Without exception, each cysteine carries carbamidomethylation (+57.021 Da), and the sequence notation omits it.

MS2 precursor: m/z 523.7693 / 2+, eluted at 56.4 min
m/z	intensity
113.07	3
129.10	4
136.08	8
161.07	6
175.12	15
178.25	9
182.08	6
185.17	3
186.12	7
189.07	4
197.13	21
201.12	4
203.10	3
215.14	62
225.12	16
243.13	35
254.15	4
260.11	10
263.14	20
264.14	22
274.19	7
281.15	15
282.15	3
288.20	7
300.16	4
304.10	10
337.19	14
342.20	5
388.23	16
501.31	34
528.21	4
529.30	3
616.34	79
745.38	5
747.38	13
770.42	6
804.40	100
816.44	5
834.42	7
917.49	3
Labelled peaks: [(161.07, "int GM-CO"), (175.12, "y1"), (189.07, "int GM"), (215.14, "a2"), (225.12, "b2-H2O"), (243.13, "b2"), (274.19, "y2"), (282.15, "b3-H2O"), (300.16, "b3"), (304.10, "int GMD"), (388.23, "y3"), (501.31, "y4"), (528.21, "b5-H2O"), (616.34, "y5"), (747.38, "y6"), (804.40, "y7"), (917.49, "y8")]
Rank 1: ELGMDLNVR, probability 99%
Mods: none
Molecular formula: C43H75N13O15S
Calculated monoisotopic mass: 1045.5226 Da
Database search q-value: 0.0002
Precursor neutral mass: 1045.524 Da
Residues whose order the peaks leave open: none

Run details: The sample under study is from Moorella thermoacetica ATCC 39073. Conditions of this sample: strain: ATCC 39073. Peptides were generated by digestion with trypsin. The spectra come from Orbitrap Fusion Lumos, and fragmentation was by HCD.